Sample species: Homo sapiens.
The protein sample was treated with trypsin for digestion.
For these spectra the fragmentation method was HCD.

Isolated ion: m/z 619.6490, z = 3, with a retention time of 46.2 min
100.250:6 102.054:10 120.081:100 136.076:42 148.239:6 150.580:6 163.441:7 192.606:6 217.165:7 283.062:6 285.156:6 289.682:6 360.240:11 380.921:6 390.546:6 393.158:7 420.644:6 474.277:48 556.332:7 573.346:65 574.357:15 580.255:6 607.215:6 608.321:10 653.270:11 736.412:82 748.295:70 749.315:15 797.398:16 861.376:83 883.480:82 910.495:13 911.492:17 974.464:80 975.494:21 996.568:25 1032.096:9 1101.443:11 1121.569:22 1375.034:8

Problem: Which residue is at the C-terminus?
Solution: K = lysine.

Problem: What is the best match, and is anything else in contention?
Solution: [+42.0106]-M[+15.9949]DRASELLFYVNGRK (confidence 99%)

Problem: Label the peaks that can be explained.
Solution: 102.054 immonium E; 120.081 immonium F; 136.076 immonium Y; 360.240 y3; 474.277 y4; 573.346 y5; 736.412 y6; 748.295 b6; 861.376 b7; 883.480 y7; 974.464 b8; 996.568 y8